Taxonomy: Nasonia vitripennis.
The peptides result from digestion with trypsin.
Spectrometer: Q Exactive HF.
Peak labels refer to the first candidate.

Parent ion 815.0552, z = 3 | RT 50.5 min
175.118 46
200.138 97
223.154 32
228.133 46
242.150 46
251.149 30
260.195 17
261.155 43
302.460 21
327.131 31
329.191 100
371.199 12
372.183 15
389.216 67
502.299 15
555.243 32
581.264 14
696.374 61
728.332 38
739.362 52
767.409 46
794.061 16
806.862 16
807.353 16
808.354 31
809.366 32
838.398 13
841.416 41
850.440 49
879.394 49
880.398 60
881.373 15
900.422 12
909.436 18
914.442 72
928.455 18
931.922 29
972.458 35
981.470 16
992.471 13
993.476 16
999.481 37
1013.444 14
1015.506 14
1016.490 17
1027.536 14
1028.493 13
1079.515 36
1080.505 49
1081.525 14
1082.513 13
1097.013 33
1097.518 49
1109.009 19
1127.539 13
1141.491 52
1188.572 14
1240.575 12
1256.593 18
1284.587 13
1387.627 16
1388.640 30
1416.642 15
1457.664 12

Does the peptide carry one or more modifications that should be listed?
Yes. To be listed: carbamidomethylation on C12 and oxidation on M14.

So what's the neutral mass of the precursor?
By the relation M = (m/z − 1.00728) × 3, M is 2442.144 Da.

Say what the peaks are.
a2 = 200.138, b2 = 228.133, y2 = 261.155, y3-H2O = 371.199, y3-NH3 = 372.183, y3 = 389.216, y4 = 502.299, b5 = 581.264, y6 = 696.374, b6 = 728.332, y7 = 767.409, precursor-NH3+++ = 809.366, b7 = 841.416, y8 = 914.442, b8 = 928.455, b9-H2O = 981.470, b9 = 999.481, y9 = 1027.536, b10 = 1127.539, b11 = 1256.593, b12 = 1416.642

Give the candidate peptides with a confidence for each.
#1 NIESHFLSAQEC[Carbamidomethyl]IM[Oxidation]AGHIQNK 99%
Likely co-fragmented peptide: TAGDGFSIAM[Oxidation]DNSVAR/2 at m/z 814.37, with y1 = 175.118, y7 = 808.354, y8 = 879.394, y9 = 992.471, y10 = 1079.515